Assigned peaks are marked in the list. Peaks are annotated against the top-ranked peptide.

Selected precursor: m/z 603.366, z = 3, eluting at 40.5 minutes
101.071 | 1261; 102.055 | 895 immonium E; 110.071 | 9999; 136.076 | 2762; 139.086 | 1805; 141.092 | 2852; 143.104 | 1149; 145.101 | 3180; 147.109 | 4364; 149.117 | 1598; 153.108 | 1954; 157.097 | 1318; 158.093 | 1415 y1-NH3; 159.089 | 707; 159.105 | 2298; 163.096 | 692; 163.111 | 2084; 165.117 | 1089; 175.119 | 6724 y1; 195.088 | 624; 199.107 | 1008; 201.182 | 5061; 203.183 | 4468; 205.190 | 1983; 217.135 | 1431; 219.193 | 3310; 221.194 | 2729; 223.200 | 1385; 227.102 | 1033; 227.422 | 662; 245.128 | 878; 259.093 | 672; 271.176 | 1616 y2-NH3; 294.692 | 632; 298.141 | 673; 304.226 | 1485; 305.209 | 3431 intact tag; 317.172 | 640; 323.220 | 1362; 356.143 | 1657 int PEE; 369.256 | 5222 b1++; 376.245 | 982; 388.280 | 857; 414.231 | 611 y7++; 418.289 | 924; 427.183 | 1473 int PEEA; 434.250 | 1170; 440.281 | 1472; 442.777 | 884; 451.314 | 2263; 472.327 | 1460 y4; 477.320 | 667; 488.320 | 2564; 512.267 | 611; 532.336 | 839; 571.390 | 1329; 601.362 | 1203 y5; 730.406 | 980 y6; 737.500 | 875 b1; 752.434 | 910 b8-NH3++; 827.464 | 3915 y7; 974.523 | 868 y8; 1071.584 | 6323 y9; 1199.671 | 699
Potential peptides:
1. [+304.2054]-K[+304.2054]PFPEEAILR (0.99)
Mods: an iTRAQ 8-plex tag on the N-terminus and an iTRAQ 8-plex tag on K1
Calculated mass: 1807.0817 Da
Explained intensity: 32%
Bonds covered: 7 of 9
Observed mass: 1807.076 Da
Residues the ladder does not order: A7-L9

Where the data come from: The analysed material came from Capra hircus. Protease: trypsin. The instrument was Q Exactive HF.